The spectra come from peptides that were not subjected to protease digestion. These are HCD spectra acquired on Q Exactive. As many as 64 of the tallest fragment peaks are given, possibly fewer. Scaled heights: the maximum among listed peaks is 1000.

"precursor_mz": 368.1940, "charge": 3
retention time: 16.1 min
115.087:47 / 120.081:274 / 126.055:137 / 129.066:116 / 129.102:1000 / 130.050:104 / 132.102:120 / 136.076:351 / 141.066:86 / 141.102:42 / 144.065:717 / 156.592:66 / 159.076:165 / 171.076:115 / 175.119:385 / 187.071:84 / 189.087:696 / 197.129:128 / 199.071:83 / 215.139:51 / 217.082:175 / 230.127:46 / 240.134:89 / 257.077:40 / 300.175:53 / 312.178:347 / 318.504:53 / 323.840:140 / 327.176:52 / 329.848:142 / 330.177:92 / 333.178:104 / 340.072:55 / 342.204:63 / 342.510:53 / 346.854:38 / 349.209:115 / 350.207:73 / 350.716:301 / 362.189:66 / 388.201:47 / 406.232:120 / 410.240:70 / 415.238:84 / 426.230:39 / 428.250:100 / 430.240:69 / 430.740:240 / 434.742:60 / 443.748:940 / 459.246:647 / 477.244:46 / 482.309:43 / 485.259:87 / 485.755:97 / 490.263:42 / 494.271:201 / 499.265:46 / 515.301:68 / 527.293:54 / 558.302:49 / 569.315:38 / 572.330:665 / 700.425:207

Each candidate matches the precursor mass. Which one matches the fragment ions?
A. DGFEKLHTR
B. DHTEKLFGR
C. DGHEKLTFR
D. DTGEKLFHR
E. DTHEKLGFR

D (DTGEKLFHR).

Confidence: almost certain
Annotated peaks:
| m/z | ion |
|---|---|
| 443.748 | y7(2+) |
| 189.087 | a2 |
| 572.330 | y4 |
| 459.246 | y3 |
| 175.119 | y1 |
| 312.178 | y2 |
| 350.716 | y5(2+) |
| 120.081 | immonium F |
| 700.425 | y5 |
| 494.271 | y8(2+) |
| 217.082 | b2 |
| 159.076 | internal-TG |
| 329.848 | y8(3+) |
| 406.232 | y6-H2O(2+) |
| 428.250 | internal-GEKL |
| 485.755 | y8-NH3(2+) |
| 141.066 | internal-TG-H2O |
| 415.238 | y6(2+) |
| 187.071 | internal-GE |
| 199.071 | b2-H2O |
| 156.592 | y2(2+) |
| 362.189 | prec-H2O(3+) |
| 342.204 | y5-NH3(2+) |
| 434.742 | y7-H2O(2+) |
| 230.127 | y3(2+) |